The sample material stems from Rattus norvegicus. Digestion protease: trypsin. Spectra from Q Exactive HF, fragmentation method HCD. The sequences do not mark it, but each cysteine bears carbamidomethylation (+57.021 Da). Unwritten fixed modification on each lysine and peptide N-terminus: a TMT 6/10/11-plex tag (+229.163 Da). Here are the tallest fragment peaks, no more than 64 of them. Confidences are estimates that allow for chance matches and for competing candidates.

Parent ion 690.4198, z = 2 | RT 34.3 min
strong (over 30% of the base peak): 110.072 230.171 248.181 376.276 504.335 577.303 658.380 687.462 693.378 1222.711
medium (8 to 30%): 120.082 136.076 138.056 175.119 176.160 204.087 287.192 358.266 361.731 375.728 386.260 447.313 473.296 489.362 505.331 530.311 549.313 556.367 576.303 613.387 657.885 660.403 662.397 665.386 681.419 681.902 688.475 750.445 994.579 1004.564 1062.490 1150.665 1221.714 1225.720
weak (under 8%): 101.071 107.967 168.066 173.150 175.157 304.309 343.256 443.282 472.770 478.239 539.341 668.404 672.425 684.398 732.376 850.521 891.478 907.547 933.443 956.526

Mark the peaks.
136.076 -> imm(Y) | 230.171 -> whole tag | 287.192 -> b1 | 358.266 -> a2 | 376.276 -> y1 | 386.260 -> b2 | 473.296 -> b3 | 489.362 -> y2 | 530.311 -> b4 | 665.386 -> a5 | 681.419 -> parent-H2O++ | 681.902 -> parent-NH3++ | 687.462 -> y4 | 693.378 -> b5 | 850.521 -> y5 | 891.478 -> b7 | 907.547 -> y6 | 994.579 -> y7 | 1004.564 -> b8

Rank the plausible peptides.
GVSGYPTLK (near certain, 99%)